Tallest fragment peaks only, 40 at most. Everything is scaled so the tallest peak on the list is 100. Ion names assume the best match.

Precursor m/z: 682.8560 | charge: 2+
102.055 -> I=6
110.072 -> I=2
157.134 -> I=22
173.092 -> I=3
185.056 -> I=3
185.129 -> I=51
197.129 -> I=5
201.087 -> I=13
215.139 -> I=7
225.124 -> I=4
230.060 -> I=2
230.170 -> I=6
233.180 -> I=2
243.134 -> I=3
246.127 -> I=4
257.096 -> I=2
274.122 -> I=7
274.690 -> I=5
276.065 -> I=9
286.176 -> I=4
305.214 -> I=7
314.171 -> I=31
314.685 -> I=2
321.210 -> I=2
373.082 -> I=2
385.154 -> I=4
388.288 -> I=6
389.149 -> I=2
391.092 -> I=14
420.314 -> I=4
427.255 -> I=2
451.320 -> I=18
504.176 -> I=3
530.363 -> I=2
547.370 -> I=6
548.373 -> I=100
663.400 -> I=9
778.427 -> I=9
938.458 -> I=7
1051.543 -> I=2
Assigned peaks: 451.320 = y1 +K[TMTpro] | 548.373 = y2 +P | 663.400 = y3 +D | 778.427 = y4 +D | 938.458 = y5 +C[Carbamidomethyl] | 1051.543 = y6 +L | 185.129 = b2 +IA | 314.171 = b3 +E | 427.255 = b4 +L | 530.363 = y2-H2O | 157.134 = a2 | 286.176 = a3 | 173.092 = internal AE-CO | 201.087 = internal AE | 215.139 = internal EL-CO | 225.124 = internal EL-H2O | 243.134 = internal EL | 246.127 = internal LC[Carbamidomethyl]-CO | 274.122 = internal LC[Carbamidomethyl] | 276.065 = internal C[Carbamidomethyl]D | 389.149 = internal LC[Carbamidomethyl]D | 391.092 = internal C[Carbamidomethyl]DD | 504.176 = internal LC[Carbamidomethyl]DD | 102.055 = imm E | 305.214 = whole tag
ID: IAELC[Carbamidomethyl]DDPK[TMTpro], probability 0.99
Chemical formula: C52[13C]7H98N12[15N]2O20S; Theoretical neutral mass: 1363.6978 Da; Matched intensity: 87%; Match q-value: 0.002; Order not shown by the fragments: I1-A2

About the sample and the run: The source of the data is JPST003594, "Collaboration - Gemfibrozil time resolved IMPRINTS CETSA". Species of origin: Homo sapiens. Experimental condition: strain: PC3; fraction: 18. Enzymatic digestion was performed using trypsin. Instrument = Q Exactive; fragmentation = HCD.